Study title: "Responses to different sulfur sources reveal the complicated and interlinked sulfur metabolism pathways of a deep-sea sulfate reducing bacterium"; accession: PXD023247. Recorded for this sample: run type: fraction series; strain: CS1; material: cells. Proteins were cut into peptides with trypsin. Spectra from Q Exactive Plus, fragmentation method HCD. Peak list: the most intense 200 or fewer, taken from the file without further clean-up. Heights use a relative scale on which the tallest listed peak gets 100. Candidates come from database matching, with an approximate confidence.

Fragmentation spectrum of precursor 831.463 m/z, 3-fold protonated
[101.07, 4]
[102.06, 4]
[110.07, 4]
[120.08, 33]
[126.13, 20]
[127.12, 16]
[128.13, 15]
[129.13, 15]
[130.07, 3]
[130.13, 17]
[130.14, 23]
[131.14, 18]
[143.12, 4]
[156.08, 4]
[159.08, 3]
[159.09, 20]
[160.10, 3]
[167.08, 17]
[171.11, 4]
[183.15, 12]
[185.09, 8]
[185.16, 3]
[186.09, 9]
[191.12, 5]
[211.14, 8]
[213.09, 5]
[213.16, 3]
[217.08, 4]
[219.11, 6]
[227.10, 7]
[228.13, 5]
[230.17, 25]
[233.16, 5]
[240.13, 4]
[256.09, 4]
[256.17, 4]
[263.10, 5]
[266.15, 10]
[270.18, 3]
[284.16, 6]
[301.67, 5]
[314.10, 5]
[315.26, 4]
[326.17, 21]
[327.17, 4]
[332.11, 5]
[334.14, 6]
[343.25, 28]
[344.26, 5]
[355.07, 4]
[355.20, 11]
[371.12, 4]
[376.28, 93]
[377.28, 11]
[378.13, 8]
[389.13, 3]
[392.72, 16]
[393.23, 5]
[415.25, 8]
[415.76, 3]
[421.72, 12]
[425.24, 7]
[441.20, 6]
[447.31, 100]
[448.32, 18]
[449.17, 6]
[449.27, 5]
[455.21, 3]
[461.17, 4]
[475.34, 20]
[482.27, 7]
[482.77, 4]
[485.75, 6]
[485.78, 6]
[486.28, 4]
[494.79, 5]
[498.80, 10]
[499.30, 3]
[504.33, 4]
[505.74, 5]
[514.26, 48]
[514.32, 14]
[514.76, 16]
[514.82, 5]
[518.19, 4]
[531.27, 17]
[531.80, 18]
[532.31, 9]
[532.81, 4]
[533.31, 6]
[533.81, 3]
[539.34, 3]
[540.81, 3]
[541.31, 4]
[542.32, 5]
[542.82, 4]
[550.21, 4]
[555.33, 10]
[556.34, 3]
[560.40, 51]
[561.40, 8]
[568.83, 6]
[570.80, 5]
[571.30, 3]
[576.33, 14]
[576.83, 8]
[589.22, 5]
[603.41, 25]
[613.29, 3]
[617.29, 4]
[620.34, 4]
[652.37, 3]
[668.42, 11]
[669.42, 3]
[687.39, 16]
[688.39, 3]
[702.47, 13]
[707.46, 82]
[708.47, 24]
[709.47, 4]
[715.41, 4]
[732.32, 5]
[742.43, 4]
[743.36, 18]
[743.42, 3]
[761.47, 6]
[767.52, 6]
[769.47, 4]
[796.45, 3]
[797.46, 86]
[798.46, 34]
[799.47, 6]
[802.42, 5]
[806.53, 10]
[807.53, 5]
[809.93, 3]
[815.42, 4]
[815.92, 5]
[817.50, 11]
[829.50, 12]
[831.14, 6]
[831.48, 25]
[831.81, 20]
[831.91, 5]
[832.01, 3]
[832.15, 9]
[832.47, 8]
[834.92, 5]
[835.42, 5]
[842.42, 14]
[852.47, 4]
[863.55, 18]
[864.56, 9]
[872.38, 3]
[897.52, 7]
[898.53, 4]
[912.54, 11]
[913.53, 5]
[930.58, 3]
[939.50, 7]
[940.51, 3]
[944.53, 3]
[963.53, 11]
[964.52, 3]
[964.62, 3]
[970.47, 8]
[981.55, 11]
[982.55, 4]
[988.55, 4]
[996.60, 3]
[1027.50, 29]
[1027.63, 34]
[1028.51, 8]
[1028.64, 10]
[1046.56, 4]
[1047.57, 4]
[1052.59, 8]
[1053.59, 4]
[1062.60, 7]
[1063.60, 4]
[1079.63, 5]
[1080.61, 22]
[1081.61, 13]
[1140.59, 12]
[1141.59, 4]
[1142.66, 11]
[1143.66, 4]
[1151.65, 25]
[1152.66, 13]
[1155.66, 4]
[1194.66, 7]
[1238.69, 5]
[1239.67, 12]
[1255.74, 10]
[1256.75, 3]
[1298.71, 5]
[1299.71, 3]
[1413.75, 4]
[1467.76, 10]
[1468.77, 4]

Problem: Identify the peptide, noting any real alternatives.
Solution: (tmt)-IPDLEPSVAFDDTGVFLAK(tmt) - 99%

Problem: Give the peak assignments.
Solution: 376.28: y(1) | 447.31: y(2) | 560.40: y(3) | 707.46: y(4) | 806.53: y(5) | 863.55: y(6) | 1079.63: y(8) | 1194.66: y(9) | 343.25: b(1) | 555.33: b(3) | 668.42: b(4) | 797.46: b(5) | 981.55: b(7) | 1080.61: b(8) | 1151.65: b(9) | 1298.71: b(10) | 1413.75: b(11) | 531.80: y(8)-NH3++ | 963.53: b(7)-H2O | 1062.60: b(8)-H2O | 315.26: a(1) | 769.47: a(5) | 143.12: int VA-CO | 159.08: int TG | 167.08: int PS-H2O | 171.11: int VA | 185.09: int PS | 191.12: int AF-CO | 213.09: int PD | 217.08: int DT | 219.11: int AF | 227.10: int EP | 263.10: int FD | 266.15: int PSV-H2O | 284.16: int PSV | 314.10: int DDT-H2O | 326.17: int PDL | 332.11: int DDT | 334.14: int AFD | 355.20: int PSVA | 378.13: int FDD | 389.13: int DDTG | 449.17: int AFDD | 455.21: int PDLE | 617.29: int PSVAFD | 102.06: Imm-E | 120.08: Imm-F | 230.17: cleaved tag | 126.13: reporter | 127.12: reporter | 128.13: reporter | 129.13: reporter | 130.13: reporter | 130.14: reporter | 131.14: reporter | 344.26: b(1) isotope | 377.28: y(1) isotope | 448.32: y(2) isotope | 532.31: y(8)-NH3++ isotope | 532.81: y(8)-NH3++ 2nd isotope | 556.34: b(3) isotope | 561.40: y(3) isotope | 669.42: b(4) isotope | 708.47: y(4) isotope | 709.47: y(4) 2nd isotope | 798.46: b(5) isotope | 799.47: b(5) 2nd isotope | 807.53: y(5) isotope | 864.56: y(6) isotope | 982.55: b(7) isotope | 1063.60: b(8)-H2O isotope | 1081.61: b(8) isotope | 1152.66: b(9) isotope | 1299.71: b(10) isotope

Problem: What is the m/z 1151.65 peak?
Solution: The ion b(9) accounts for m/z 1151.65: the first 9 residues (IPDLEPSVA), charge 1+.